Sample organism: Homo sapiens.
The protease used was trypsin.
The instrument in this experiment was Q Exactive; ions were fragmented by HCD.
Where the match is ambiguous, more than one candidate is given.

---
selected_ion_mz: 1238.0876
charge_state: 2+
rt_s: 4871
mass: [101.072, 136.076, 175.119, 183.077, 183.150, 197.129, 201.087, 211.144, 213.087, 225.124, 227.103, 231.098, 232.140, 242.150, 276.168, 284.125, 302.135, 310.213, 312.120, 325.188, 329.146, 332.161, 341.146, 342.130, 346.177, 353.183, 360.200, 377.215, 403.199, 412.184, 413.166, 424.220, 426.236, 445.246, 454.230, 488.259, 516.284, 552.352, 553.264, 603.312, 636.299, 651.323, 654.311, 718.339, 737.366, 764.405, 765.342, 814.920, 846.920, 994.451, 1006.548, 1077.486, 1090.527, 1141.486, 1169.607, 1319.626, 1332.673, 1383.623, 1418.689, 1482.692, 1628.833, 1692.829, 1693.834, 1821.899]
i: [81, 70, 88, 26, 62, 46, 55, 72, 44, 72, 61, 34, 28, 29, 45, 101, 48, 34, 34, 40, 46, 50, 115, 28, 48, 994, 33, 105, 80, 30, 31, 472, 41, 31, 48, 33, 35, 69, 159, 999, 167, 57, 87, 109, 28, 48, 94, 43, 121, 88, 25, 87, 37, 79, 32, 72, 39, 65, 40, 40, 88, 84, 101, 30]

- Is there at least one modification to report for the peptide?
  Yes, the peptide has cyclisation to pyroglutamate on the N-terminus, a diglycine remnant of ubiquitin on K11 and oxidation on M12.

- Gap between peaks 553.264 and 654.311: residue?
  A gap of 101.047 fits threonine (T), residue mass 101.048.

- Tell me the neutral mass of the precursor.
  Evaluating 2 × (m/z − 1.00728) gives 2474.161 Da.

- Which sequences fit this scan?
  - (-17.03)-QLQAETEPIVK(+114.04)M(+15.99)FEDPETTR	almost certain

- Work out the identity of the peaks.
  {"101.072": "imm. Q", "175.119": "y1", "183.077": "internal AE-H2O", "183.150": "internal PI-CO", "197.129": "a2", "201.087": "internal AE", "211.144": "internal PI", "213.087": "internal DP", "225.124": "b2", "227.103": "internal EP", "231.098": "internal ET", "242.150": "internal LQ", "276.168": "y2", "284.125": "internal AET-H2O", "302.135": "internal AET", "310.213": "internal PIV", "325.188": "a3", "329.146": "internal QAE", "342.130": "internal EDP", "353.183": "b3", "377.215": "y3", "424.220": "b4", "552.352": "internal PIVK(+114.04)", "553.264": "b5", "603.312": "y5", "636.299": "b6-H2O", "654.311": "b6", "718.339": "y6", "765.342": "b7-H2O", "814.920": "y13-CH4SO 2+", "846.920": "y13 2+", "994.451": "y8", "1077.486": "y9-CH4SO", "1141.486": "y9", "1319.626": "y10-CH4SO", "1383.623": "y10", "1418.689": "y11-CH4SO", "1482.692": "y11", "1628.833": "y13-CH4SO", "1692.829": "y13", "1693.834": "y13 iso1"}

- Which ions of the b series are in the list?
  b2, b3, b4, b5 and b6.

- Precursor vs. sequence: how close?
  We calculate m/z 1238.0890, so the error is -1.2 ppm.

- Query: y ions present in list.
  y1, y2, y3, y5, y6, y8, y9, y10, y11 and y13.

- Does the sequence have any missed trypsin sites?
  Zero.